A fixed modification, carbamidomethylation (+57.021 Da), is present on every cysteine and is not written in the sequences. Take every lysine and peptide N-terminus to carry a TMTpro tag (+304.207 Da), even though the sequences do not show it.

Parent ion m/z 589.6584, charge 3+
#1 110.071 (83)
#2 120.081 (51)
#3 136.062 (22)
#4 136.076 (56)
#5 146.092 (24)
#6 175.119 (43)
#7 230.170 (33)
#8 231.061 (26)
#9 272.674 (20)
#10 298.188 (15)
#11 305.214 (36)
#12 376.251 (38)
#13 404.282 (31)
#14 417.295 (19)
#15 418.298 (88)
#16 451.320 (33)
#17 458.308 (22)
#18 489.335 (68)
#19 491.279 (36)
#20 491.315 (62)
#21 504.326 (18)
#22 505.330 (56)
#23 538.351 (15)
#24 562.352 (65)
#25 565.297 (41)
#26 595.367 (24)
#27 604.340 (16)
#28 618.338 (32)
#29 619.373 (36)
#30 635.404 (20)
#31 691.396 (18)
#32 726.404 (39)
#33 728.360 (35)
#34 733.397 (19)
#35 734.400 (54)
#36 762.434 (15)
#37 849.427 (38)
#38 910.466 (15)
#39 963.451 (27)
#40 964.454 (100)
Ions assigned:
m/z 175.119: y1 +R
m/z 458.308: y4 +AIV
m/z 595.367: y5 +H
m/z 298.188: y5++
m/z 726.404: y6 +M
m/z 565.297: b2 +ME
m/z 728.360: b3 +Y
m/z 910.466: b5-H2O
m/z 110.071: Imm-H
m/z 136.076: Imm-Y
m/z 305.214: tag ion
Putative peptide: MEYLSLMHAIVR
P(correct): 99%
Could also be: none found
Elemental formula: C73[13C]7H132N18[15N]2O20S2 | Cleavages seen: 6 of 11 | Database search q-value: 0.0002 | Observed mass: 1765.953 Da | Order not fixed by the main ion series: M1-E2, L4-L6, A9-V11

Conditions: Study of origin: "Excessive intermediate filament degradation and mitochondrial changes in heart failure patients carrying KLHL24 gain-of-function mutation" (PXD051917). The biological material was derived from Homo sapiens. Proteolysis: trypsin. MS/MS on Orbitrap Exploris 480, fragmentation by HCD.